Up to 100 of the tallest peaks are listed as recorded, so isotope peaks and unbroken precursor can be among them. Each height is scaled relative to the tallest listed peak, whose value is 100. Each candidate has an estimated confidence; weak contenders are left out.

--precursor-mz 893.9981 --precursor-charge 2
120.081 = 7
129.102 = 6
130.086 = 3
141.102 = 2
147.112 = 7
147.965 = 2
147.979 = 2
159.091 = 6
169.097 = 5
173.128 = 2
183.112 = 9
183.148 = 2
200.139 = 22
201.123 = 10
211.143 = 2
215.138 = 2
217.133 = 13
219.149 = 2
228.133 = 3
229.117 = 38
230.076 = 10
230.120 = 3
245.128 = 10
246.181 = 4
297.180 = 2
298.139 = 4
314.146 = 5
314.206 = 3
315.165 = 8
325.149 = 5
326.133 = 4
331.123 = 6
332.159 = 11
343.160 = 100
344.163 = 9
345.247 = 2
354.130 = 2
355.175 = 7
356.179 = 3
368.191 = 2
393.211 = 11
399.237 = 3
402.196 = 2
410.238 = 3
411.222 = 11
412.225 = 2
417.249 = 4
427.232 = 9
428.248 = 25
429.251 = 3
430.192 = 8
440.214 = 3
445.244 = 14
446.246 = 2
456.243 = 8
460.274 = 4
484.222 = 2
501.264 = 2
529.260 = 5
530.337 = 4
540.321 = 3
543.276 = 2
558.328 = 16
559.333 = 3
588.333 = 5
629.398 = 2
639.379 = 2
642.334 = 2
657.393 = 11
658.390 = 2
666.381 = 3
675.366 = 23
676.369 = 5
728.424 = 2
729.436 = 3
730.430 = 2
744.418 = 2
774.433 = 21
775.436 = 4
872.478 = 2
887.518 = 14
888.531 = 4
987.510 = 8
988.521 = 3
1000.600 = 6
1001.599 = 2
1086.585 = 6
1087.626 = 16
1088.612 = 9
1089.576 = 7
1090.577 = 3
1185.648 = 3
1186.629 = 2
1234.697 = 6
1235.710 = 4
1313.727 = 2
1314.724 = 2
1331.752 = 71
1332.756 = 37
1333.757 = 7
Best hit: LDNIPFSLIVSQDVVK
Estimated confidence: very high
Molecular formula: C82H135N19O25 | Calculated monoisotopic mass: 1785.9877 Da | Mass error: -3.4 ppm | Explained intensity: 77% | Cleavages seen: 14 of 15 | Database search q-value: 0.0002 | Protein's organism: Homo sapiens | Measured neutral mass: 1785.982 Da | Termini: one end was not made by the enzyme | Stretches of unproven order: L1-D2
Identified fragments:
147.112	y1
246.181	y2
345.247	y3
460.274	y4
588.333	y5
675.366	y6
774.433	y7
887.518	y8
1000.600	y9
1087.626	y10
1234.697	y11
1331.752	y12
666.381	y12++
229.117	b2
343.160	b3
456.243	b4
129.102	y1-H2O
130.086	y1-NH3
1314.724	y12-NH3
325.149	b3-H2O
326.133	b3-NH3
201.123	a2
315.165	a3
428.248	a4
183.148	internal-IP-CO
200.139	internal-NI-CO
211.143	internal-IP
217.133	internal-PF-CO
228.133	internal-NI
230.076	internal-DN
245.128	internal-PF
314.206	internal-SLI
331.123	internal-SQD
332.159	internal-PFS
430.192	internal-VSQD
440.214	internal-DNIP
445.244	internal-IPFS
558.328	internal-PFSLI
657.393	internal-PFSLIV
120.081	imm F
230.120	b2 iso1
344.163	b3 iso1
429.251	a4 iso1
446.246	internal-IPFS iso1
559.333	internal-PFSLI iso1
676.369	y6 iso1
775.436	y7 iso1
1001.599	y9 iso1
1235.710	y11 iso1
1332.756	y12 iso1
1333.757	y12 iso2

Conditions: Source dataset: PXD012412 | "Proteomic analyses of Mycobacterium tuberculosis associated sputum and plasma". The study's record names Mycobacterium tuberculosis and Homo sapiens. The enzyme used for digestion was trypsin. The instrument was Q Exactive, and the fragmentation method was HCD.